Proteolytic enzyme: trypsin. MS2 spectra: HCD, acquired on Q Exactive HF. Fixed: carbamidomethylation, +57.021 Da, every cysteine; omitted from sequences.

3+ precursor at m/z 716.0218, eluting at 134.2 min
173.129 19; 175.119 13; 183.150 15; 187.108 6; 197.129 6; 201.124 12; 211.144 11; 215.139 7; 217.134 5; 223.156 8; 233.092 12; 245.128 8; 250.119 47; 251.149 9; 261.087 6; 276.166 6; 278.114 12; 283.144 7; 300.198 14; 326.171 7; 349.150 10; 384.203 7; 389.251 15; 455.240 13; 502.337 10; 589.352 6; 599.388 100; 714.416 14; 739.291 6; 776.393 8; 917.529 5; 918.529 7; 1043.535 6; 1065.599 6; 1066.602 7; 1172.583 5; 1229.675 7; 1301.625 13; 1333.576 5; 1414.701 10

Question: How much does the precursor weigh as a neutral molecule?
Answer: 2145.044 Da, which is the difference m/z − 1.00728 multiplied by 3.

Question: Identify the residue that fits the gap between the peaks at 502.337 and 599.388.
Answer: The observed gap, 97.051, agrees with the residue mass of proline (P), 97.053.

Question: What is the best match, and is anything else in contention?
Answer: NYAFVHIEEDDVDPIITR
Assignment confidence: near certain

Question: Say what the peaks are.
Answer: 175.119: y1, 276.166: y2, 389.251: y3, 502.337: y4, 599.388: y5, 300.198: y5(2+), 714.416: y6, 1043.535: y9, 1172.583: y10, 1301.625: y11, 1414.701: y12, 776.393: y13(2+), 278.114: b2, 349.150: b3, 1333.576: b11, 261.087: b2-NH3, 250.119: a2, 183.150: int. PI-CO, 197.129: int. IT-H2O, 211.144: int. PI, 215.139: int. IT, 223.156: int. HI-CO, 251.149: int. HI, 326.171: int. DPI, 384.203: int. FVH, 455.240: int. AFVH